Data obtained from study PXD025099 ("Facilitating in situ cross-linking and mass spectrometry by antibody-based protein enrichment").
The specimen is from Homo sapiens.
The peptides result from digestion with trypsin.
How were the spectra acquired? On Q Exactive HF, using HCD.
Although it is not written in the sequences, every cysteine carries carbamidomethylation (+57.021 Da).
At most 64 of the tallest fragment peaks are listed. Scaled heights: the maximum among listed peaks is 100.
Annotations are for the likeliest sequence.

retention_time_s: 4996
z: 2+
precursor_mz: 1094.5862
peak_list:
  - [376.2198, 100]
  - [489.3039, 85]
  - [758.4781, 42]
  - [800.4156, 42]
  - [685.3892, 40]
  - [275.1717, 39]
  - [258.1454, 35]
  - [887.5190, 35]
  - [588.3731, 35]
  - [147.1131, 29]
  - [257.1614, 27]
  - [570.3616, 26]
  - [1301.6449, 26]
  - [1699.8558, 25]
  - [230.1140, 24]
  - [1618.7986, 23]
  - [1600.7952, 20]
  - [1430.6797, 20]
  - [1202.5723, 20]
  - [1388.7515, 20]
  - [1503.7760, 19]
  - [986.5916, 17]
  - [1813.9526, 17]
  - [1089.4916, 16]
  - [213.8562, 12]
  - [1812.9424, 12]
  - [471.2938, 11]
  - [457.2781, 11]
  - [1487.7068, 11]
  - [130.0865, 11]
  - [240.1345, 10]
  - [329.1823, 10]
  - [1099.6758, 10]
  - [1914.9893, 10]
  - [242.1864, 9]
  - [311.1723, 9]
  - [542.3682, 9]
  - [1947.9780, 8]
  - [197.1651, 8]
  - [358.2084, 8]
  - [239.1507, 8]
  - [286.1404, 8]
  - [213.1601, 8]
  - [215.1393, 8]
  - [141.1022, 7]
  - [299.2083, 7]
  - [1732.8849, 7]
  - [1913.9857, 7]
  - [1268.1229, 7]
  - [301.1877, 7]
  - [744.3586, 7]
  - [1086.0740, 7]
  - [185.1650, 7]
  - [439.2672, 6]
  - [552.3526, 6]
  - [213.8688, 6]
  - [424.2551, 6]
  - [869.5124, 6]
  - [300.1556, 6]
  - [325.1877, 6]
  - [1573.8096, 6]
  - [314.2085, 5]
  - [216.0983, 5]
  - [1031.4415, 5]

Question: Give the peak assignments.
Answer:
  147.1131 y1 +K
  275.1717 y2 +Q
  376.2198 y3 +T
  489.3039 y4 +L
  588.3731 y5 +V
  758.4781 y7 +GL
  887.5190 y8 +E
  986.5916 y9 +V
  1099.6758 y10 +L
  1388.7515 y12 +CE
  1503.7760 y13 +D
  1618.7986 y14 +D
  242.1864 b2 +KL
  299.2083 b3 +G
  457.2781 b5 +GT
  570.3616 b6 +I
  685.3892 b7 +D
  800.4156 b8 +D
  1089.4916 b10 +CE
  1202.5723 b11 +L
  1301.6449 b12 +V
  1430.6797 b13 +E
  1487.7068 b14 +G
  744.3586 b14++
  1600.7952 b15 +L
  1699.8558 b16 +V
  1812.9424 b17 +L
  1913.9857 b18 +T
  130.0865 y1-NH3
  257.1614 y2-H2O
  258.1454 y2-NH3
  358.2084 y3-H2O
  471.2938 y4-H2O
  869.5124 y8-H2O
  439.2672 b5-H2O
  552.3526 b6-H2O
  542.3682 a6
  1086.0740 prec-NH3++
  185.1650 internal-LV-CO
  213.1601 internal-LV
  215.1393 internal-TI
  216.0983 internal-GGT
  230.1140 internal-TQ
  286.1404 internal-VEG
  300.1556 internal-EGL
  314.2085 internal-VLT
  329.1823 internal-LGGT
  1813.9526 b17 M+1
  1914.9893 b18 M+1

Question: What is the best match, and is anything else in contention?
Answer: KLGGTIDDCELVEGLVLTQK, probability 0.99

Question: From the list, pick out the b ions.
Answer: b2, b3, b5, b6, b7, b8, b10, b11, b12, b13, b14, b15, b16, b17 and b18.

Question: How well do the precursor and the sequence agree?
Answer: The calculated m/z comes out at 1094.5801, for an error of +5.6 ppm.

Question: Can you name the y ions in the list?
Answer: y1, y2, y3, y4, y5, y7, y8, y9, y10, y12, y13 and y14.